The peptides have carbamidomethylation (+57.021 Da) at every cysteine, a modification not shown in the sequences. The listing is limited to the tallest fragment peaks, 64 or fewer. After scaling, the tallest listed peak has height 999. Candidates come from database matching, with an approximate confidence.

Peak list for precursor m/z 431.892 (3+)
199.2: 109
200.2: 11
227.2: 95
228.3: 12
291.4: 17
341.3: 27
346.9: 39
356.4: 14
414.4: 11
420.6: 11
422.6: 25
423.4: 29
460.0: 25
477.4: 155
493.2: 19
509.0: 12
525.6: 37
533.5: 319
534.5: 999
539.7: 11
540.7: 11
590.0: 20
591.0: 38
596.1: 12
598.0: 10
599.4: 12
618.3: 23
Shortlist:
1. LINPCDLHPSK	99%
Modified residues: only the fixed ones
Elemental formula: C56H92N16O17S
Calculated mass: 1292.6547 Da
Share of listed intensity explained: 68%
Backbone bonds with an ion: 3 of 10
Measured neutral mass: 1292.654 Da
Assignments:
199.2: 109 <a(2)>
200.2: 11 <none>
227.2: 95 <b(2)>
228.3: 12 <none>
291.4: 17 <none>
341.3: 27 <b(3)>
346.9: 39 <none>
356.4: 14 <none>
414.4: 11 <none>
420.6: 11 <none>
422.6: 25 <none>
423.4: 29 <none>
460.0: 25 <none>
477.4: 155 <y(8)++>
493.2: 19 <none>
509.0: 12 <none>
525.6: 37 <none>
533.5: 319 <none>
534.5: 999 <y(9)++>
539.7: 11 <none>
540.7: 11 <none>
590.0: 20 <none>
591.0: 38 <y(10)++>
596.1: 12 <none>
598.0: 10 <none>
599.4: 12 <none>
618.3: 23 <none>

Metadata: This sample is of Magallana gigas origin. Sample details: material: gill mitochondria; extract: phosphoprotein-enriched mitochondrial proteins. The proteins were cleaved with trypsin. Low-resolution MS/MS; allow 0.5 m/z on fragment masses.